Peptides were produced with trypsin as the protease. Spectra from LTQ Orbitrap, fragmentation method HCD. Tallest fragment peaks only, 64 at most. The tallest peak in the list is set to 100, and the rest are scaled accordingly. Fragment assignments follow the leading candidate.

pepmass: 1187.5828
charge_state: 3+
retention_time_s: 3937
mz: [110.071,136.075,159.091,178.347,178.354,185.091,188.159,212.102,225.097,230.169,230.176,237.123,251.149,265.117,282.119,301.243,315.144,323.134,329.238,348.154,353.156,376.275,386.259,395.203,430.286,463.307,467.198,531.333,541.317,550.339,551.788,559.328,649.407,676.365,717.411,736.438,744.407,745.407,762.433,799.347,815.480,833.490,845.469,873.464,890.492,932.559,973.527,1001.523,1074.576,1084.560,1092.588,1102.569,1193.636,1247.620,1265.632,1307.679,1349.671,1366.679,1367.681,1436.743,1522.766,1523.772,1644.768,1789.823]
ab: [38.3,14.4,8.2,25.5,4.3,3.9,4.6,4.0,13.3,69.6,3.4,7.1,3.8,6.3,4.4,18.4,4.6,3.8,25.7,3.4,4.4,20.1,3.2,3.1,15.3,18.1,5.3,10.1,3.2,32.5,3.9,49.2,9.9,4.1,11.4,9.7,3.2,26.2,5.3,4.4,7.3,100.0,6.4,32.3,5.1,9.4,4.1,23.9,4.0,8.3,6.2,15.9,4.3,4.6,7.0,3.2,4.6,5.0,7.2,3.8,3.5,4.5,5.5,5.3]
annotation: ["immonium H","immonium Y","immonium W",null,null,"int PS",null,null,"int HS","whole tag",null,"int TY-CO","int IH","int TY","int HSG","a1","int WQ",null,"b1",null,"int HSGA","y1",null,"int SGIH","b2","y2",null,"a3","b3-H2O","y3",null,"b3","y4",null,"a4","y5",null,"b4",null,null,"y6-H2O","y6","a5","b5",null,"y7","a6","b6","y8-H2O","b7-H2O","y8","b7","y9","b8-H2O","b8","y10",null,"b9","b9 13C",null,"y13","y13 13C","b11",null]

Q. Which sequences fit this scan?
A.
#1 [TMT6plex]-VTEWQQTYTYDSGIHSGANTC[Carbamidomethyl]VPSVSSK[TMT6plex] (99%)

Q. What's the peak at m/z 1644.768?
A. Assignment for m/z 1644.768: b11, i.e. the first 11 residues (VTEWQQTYTYD), charge 1+.